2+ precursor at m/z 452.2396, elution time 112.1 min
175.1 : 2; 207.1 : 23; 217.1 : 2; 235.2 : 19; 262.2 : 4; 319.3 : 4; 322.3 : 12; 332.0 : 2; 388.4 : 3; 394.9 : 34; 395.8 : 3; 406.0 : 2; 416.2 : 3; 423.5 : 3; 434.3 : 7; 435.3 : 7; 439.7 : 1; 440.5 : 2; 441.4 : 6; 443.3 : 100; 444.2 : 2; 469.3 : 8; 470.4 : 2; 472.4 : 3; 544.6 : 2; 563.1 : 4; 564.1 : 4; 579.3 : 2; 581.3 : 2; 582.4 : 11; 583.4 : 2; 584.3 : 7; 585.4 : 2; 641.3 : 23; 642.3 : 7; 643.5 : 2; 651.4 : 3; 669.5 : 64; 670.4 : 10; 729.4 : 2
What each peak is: 175.1 (y(1)+ +R); 435.3 (y(3)+ +LF); 669.5 (y(5)+ +SF); 235.2 (b(2)+ +SF); 469.3 (b(4)+ +SF); 729.4 (b(6)+ +LF); 651.4 (y(5)-H2O+); 217.1 (b(2)-H2O+); 207.1 (a(2)+); 322.3 (y(2)+ or b(3)+); 582.4 (b(5)+ or y(4)+); 443.3 (prec-H2O++); 470.4 (b(4)+ iso1); 670.4 (y(5)+ iso1)
Proposed peptide: SFSFLFR [good, 95%]
Chemical formula: C45H62N10O10
Calculated mass: 902.4650 Da
Precursor error: -0.4 ppm
Matched intensity: 66%
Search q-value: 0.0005
Order not shown by the fragments: S1-F2, S3-F4, L5-F6

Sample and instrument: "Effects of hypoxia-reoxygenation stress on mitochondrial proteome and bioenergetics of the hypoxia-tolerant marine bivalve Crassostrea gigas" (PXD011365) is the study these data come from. Species sampled: Magallana gigas. Protein digestion was performed with trypsin. Ion dissociation was performed by CID. Expect fragment mass errors of up to 0.5 m/z.